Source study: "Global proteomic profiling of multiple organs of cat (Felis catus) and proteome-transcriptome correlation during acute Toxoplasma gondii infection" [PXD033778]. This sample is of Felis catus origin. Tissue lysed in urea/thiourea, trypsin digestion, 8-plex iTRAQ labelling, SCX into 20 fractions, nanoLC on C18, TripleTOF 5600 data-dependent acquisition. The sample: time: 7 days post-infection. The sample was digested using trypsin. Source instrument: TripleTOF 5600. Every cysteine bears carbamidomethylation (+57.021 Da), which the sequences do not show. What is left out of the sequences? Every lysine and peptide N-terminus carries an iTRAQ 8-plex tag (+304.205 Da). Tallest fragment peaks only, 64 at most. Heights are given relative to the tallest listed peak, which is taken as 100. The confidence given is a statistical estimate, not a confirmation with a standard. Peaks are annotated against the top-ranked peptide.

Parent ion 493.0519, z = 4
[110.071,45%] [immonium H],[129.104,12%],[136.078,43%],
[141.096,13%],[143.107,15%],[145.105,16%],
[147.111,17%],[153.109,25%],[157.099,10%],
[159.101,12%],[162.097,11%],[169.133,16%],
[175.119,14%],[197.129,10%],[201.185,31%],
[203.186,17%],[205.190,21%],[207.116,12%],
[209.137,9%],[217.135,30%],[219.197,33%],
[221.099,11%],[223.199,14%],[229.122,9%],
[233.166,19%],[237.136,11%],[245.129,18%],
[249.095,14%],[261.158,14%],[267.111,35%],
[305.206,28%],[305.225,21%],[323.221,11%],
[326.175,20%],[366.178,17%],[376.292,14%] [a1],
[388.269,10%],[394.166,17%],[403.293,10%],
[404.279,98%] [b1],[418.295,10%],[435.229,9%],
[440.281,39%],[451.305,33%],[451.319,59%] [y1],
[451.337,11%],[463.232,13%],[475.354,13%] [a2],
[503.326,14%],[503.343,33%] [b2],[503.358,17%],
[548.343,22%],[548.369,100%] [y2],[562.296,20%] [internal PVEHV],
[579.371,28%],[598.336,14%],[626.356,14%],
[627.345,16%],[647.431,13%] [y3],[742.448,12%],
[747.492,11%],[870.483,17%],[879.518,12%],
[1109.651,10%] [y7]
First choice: VVPFIPVEHVPK (prob. 99%)
Modified residues: only the fixed ones
Chemical formula: C81[13C]14H153N21[15N]2O21
Calculated monoisotopic mass: 1968.2022 Da
Error: -12.0 ppm
Matched intensity: 30%
Bonds covered: 6 of 11
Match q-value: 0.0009
Protein's organism: Felis catus
Observed mass: 1968.178 Da
Order not shown by the fragments: P3-I5, P6-H9